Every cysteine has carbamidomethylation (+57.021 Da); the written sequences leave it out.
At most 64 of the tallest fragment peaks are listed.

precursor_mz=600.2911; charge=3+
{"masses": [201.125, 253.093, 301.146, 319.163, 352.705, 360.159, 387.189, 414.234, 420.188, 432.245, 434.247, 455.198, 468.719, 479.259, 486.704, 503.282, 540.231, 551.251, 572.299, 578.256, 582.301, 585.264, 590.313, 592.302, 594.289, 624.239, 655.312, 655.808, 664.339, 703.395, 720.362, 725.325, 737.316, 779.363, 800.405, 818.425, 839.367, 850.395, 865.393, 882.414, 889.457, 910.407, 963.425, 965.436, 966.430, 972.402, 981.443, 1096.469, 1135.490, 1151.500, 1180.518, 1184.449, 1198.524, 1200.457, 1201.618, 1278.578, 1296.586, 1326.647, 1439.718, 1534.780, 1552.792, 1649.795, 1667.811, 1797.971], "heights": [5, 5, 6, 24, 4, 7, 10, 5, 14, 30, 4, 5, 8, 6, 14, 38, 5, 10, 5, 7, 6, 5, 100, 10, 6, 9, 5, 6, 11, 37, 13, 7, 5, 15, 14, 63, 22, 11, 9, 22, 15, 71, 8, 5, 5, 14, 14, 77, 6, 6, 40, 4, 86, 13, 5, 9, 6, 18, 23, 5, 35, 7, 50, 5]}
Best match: MDIIHDNAADLSALN[Deamidated]GK
Confidence: probable
Chemical formula: C75H123N21O28S; Calculated monoisotopic mass: 1797.8567 Da; Intensity explained: 68%; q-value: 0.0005; From protein: Ketol-acid reductoisomerase (NADP(+)) (ilvC, B2URB8); Precursor neutral mass: 1797.851 Da; Residues whose order the peaks leave open: I4-D6, N15-K17
Fragment assignments: 201.13: internal LS; 253.09: internal HD; 319.16: y3; 360.16: b3; 387.19: internal ADLS; 414.23: y4-H2O; 420.19: b7²⁺; 432.25: y4; 479.26: internal DIIH; 503.28: y5; 540.23: b10-NH3²⁺; 572.30: y6-H2O; 590.31: y6; 594.29: precursor-H2O³⁺; 655.31: y13-NH3²⁺; 703.40: y7; 720.36: y14²⁺; 725.33: b6; 800.41: y8-H2O; 818.43: y8; 839.37: b7; 882.41: a8; 889.46: y9; 910.41: b8; 963.43: b9-H2O; 981.44: b9; 1096.47: b10; 1278.58: b12-H2O; 1296.59: b12; 1439.72: y14; 1534.78: y15-H2O; 1552.79: y15; 1649.80: y16-H2O; 1667.81: y16

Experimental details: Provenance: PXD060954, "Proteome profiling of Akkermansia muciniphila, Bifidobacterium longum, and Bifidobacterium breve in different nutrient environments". The origin of the sample is Akkermansia muciniphila ATCC BAA-835. Sample conditions: strain: ATCC BAA-835; treatment: monoculture; medium: BHI base medium; material: cell pellet; time: 24 h. For digestion, trypsin was used. Run on timsTOF Pro.